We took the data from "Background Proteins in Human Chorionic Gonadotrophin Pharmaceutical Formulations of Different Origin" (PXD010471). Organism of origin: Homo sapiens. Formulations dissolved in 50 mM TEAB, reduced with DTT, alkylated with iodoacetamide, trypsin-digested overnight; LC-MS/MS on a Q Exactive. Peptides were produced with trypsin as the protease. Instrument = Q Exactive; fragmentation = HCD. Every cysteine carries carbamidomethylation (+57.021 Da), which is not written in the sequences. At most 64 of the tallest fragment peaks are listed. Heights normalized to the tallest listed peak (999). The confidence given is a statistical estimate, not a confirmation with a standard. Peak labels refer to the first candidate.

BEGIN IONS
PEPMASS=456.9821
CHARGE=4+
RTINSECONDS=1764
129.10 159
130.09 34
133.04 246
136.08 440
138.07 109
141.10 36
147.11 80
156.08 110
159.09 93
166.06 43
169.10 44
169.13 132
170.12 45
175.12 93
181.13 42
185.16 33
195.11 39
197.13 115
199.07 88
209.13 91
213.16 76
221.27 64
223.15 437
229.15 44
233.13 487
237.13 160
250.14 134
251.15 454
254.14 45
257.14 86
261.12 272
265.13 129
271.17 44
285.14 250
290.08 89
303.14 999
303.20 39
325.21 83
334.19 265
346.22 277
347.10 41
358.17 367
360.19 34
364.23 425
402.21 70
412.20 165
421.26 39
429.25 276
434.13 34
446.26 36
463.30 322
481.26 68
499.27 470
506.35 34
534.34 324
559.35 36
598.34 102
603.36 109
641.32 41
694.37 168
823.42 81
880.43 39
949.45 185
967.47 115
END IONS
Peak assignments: 133.04 is imm C(cam) | 136.08 is imm Y | 169.13 is int. VP-CO | 185.16 is int. IV-CO | 197.13 is int. VP | 213.16 is int. IV | 223.15 is a2 | 233.13 is int. PY-CO | 237.13 is int. VH | 250.14 is y4++ | 251.15 is b2 | 261.12 is int. PY | 285.14 is y2-H2O | 290.08 is int. CE | 303.14 is y2 | 334.19 is int. PVH | 346.22 is b3-H2O | 347.10 is int. CEG | 360.19 is int. PYV | 364.23 is b3 | 402.21 is y3 | 434.13 is int. CEGS | 463.30 is b4 | 481.26 is y4-H2O | 499.27 is y4 | 506.35 is a5 | 534.34 is b5 | 598.34 is y5 | 694.37 is b6 | 823.42 is b7 | 880.43 is b8 | 949.45 is b9-H2O | 967.47 is b9
Peptide call: HIIVACEGSPYVPVHF
Assignment confidence: firm, 99%
Modifications: only the fixed ones; Molecular formula: C85H125N21O22S; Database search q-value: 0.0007; Protein: Ribonuclease pancreatic (RNASE1, P07998); Taxon: Homo sapiens; Order not shown by the fragments: H1-I2, P10-Y11, H15-F16